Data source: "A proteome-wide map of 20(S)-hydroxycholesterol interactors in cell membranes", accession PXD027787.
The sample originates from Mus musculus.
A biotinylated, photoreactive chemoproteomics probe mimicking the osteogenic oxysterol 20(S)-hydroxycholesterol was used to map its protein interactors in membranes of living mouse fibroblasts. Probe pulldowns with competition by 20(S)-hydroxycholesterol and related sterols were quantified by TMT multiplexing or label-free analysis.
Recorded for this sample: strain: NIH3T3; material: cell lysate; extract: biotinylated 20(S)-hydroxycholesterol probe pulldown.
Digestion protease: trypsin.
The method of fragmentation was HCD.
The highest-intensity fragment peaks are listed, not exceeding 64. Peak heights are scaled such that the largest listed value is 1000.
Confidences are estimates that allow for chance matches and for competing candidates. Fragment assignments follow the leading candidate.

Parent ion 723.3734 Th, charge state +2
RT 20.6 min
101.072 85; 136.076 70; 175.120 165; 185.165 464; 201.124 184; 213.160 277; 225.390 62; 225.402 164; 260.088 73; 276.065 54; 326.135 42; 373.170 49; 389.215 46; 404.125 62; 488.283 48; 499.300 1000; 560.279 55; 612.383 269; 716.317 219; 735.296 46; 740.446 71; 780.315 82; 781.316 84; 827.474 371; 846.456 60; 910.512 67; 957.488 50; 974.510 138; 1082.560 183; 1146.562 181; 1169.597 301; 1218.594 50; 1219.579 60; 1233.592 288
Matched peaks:
ion	m/z
y1 +R	175.120
y5	499.300
y6 +L	612.383
y7 +Q	740.446
y8 +S	827.474
y9 +M[Oxidation]	974.510
y11 +GD	1146.562
y12 +S	1233.592
b2 +VL	213.160
y9-CH4SO	910.512
y9-NH3	957.488
y11-CH4SO	1082.560
y12-CH4SO	1169.597
a2	185.165
internal LS	201.124
internal SGD	260.088
internal LSGD	373.170
imm(Q)	101.072
Peptide: VLSGDM[Oxidation]SQLPAGVR
Est. probability: 99%
Modifications: oxidation on M6; Precursor mass error: -1.5 ppm; Matched intensity: 78%; Order not shown by the fragments: V1-L2, G4-D5, P10-V13